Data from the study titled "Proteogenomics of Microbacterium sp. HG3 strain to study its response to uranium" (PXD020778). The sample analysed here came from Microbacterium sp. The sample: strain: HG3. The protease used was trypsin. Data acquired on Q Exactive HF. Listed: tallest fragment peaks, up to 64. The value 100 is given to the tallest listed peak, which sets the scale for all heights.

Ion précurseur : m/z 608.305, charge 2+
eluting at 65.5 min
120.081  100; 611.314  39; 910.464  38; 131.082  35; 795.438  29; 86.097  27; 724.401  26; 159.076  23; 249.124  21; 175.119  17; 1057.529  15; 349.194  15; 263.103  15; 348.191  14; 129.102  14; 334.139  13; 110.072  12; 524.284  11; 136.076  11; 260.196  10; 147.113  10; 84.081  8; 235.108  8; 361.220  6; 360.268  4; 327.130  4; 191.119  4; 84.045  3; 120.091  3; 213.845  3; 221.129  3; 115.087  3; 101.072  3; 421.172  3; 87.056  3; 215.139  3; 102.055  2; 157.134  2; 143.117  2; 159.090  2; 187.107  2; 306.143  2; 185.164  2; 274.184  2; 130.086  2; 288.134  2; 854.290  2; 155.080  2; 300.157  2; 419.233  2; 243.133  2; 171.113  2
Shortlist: {"SAFDALSYSVR": "99%"}
Elemental formula: C54H82N14O18
Calculated monoisotopic mass: 1214.5932 Da
Intensity explained: 73%
Neutral mass: 1214.595 Da
Fragment matches: y1+ = 175.119 | y2+ = 274.184 | y3+ = 361.220 | y4+ = 524.284 | y5+ = 611.314 | y6+ = 724.401 | y7+ = 795.438 | y8+ = 910.464 | y9+ = 1057.529 | b2+ = 159.076 | b3+ = 306.143 | b4+ = 421.172 | b3-H2O+ = 288.134 | a2+ = 131.082 | internal SV = 187.107 | internal FD-CO = 235.108 | internal FD = 263.103 | internal DAL = 300.157 | internal AFD = 334.139 | immonium L/I = 86.097 | immonium F = 120.081 | immonium Y = 136.076